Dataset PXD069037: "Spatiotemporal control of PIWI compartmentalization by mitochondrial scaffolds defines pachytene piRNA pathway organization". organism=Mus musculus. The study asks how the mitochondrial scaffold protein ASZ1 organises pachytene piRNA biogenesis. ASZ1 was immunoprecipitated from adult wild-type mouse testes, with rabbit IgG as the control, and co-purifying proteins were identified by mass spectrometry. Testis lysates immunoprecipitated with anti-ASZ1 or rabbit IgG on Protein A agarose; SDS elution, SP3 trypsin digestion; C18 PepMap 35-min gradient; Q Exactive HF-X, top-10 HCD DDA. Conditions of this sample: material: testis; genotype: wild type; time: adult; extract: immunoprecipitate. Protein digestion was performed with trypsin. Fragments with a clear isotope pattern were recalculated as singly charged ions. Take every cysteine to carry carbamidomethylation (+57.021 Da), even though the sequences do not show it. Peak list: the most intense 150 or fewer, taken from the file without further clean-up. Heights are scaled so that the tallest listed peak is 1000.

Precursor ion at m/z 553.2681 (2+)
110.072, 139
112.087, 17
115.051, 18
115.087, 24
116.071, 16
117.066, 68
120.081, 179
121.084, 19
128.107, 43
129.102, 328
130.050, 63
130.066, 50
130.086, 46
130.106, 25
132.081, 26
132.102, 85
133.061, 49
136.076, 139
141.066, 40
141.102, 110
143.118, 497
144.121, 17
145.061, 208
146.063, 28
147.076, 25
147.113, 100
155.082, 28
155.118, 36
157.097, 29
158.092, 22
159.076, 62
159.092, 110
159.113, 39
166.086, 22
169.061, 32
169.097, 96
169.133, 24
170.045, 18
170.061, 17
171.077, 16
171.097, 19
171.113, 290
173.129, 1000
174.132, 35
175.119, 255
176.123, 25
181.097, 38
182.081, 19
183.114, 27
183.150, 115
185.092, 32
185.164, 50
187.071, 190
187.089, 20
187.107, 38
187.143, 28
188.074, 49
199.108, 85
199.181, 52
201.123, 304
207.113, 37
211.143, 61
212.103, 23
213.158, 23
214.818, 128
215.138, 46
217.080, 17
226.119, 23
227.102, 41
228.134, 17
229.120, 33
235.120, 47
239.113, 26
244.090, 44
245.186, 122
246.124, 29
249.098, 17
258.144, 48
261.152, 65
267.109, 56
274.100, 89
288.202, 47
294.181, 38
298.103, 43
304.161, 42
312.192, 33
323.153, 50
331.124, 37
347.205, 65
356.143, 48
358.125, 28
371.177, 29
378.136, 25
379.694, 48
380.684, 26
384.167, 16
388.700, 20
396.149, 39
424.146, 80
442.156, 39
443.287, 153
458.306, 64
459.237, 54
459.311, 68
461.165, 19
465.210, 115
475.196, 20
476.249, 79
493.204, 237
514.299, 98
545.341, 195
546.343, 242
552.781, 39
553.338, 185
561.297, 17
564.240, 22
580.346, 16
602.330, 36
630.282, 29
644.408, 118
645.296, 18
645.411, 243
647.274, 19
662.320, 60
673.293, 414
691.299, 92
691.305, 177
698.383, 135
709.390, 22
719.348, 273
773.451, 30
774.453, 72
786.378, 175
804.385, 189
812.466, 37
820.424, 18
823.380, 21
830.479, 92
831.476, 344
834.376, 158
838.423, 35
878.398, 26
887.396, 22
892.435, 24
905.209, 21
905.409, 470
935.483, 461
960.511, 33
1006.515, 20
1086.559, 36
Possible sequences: {"SIADGWETAR": "99%"}
Modified residues: none; Molecular formula: C47H72N14O17; Calculated monoisotopic mass: 1104.5200 Da; Error: +1.5 ppm; Cleavages seen: 7 of 9; Residues whose order the peaks leave open: S1-I2, T8-A9
Identified fragments: {"173.129": "a2+", "905.409": "y8+", "201.123": "b2+", "719.348": "y6+", "175.119": "y1+", "834.376": "y7+", "159.092": "W immonium", "476.249": "y4+", "347.205": "y3+", "662.320": "y5+", "323.153": "y5-NH3++", "174.132": "a2+ 13C", "630.282": "b6+", "183.114": "b2-H2O+", "176.123": "y1+ 13C", "887.396": "y8-H2O+", "158.092": "y1-NH3+", "645.296": "y5-NH3+", "112.087": "R-NH3 immonium"}